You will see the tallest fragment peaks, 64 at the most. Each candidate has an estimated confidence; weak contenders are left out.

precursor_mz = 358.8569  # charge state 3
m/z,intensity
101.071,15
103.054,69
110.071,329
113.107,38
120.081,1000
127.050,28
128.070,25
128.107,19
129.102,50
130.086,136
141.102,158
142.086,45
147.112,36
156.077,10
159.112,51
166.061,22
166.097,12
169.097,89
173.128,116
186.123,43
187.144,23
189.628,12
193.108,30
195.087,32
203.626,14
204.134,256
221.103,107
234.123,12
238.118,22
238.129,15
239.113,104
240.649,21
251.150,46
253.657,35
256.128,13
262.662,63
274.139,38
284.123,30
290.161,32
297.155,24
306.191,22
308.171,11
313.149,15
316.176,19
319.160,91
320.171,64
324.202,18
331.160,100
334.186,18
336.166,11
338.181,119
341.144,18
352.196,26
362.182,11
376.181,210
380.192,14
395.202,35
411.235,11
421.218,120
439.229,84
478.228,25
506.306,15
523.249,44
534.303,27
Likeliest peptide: SIHTLFGD[+57.0215]K (confidence 0.35); alternatively SLHTLFGD[+57.0215]K (confidence 0.35)
Leucine and isoleucine cannot be told apart here.
Neutral mass: 1073.549 Da
Annotation (top candidate):
m/z 110.071: Imm-H
m/z 120.081: Imm-F
m/z 129.102: y1-H2O
m/z 130.086: y1-NH3
m/z 147.112: y1
m/z 173.128: a2
m/z 221.103: internal HT-H2O
m/z 239.113: internal HT
m/z 251.150: internal IH
m/z 319.160: y2
m/z 320.171: b3-H2O
m/z 334.186: internal IHT-H2O
m/z 338.181: b3
m/z 352.196: internal IHT
m/z 376.181: y3
m/z 411.235: a4
m/z 421.218: b4-H2O
m/z 439.229: b4
m/z 523.249: y4
m/z 534.303: b5-H2O

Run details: Sample origin: Rattus norvegicus. The sample: method: nanoLC-MS/MS, data-dependent acquisition, label-free. The proteins had been digested by trypsin.